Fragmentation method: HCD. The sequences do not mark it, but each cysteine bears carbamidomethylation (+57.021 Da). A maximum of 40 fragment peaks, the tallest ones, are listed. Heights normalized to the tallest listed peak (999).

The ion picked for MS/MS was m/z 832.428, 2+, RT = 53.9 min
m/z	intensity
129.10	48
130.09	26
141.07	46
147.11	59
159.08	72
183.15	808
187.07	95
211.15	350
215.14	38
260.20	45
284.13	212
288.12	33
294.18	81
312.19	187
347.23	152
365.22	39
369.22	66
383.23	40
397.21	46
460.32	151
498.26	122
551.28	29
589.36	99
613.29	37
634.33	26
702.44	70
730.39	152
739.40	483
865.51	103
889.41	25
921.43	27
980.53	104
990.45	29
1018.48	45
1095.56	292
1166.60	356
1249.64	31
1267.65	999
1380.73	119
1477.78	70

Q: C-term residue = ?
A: K, that is, lysine.

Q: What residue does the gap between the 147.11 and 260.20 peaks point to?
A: A residue mass of 113.08, that of leucine or isoleucine (L/I), matches the observed gap of 113.09.

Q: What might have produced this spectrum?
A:
* GEPITADDYLELSLK (near certain, 99%)

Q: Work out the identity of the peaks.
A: y(11) at 1267.65, internal PI-CO at 183.15, y(13)^2+ at 739.40, y(10) at 1166.60, internal PI at 211.15, y(9) at 1095.56, b(3) at 284.13, internal PIT at 312.19, y(3) at 347.23, y(13)-H2O^2+ at 730.39, y(4) at 460.32, b(5) at 498.26, y(12) at 1380.73, y(8) at 980.53, y(7) at 865.51, y(5) at 589.36, b(2) at 187.07, internal PIT-H2O at 294.18, a(2) at 159.08, y(6) at 702.44, y(13) at 1477.78, a(4) at 369.22, y(1) at 147.11, y(1)-H2O at 129.10, b(4) at 397.21, y(2) at 260.20, internal PITA at 383.23, internal IT at 215.14, internal PITADD at 613.29, internal TAD at 288.12, y(11)-H2O at 1249.64, b(6)-H2O at 551.28, y(11)^2+ at 634.33, y(1)-NH3 at 130.09

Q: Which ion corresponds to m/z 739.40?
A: Ion: y(13)^2+. m/z: 739.40. Corresponds to the last 13 residues (PITADDYLELSLK), charge 2+.

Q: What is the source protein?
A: Guanylate-binding protein 2 (GBP2, P32456), residues 191 to 205.

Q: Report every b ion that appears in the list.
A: b2, b3, b4 and b5.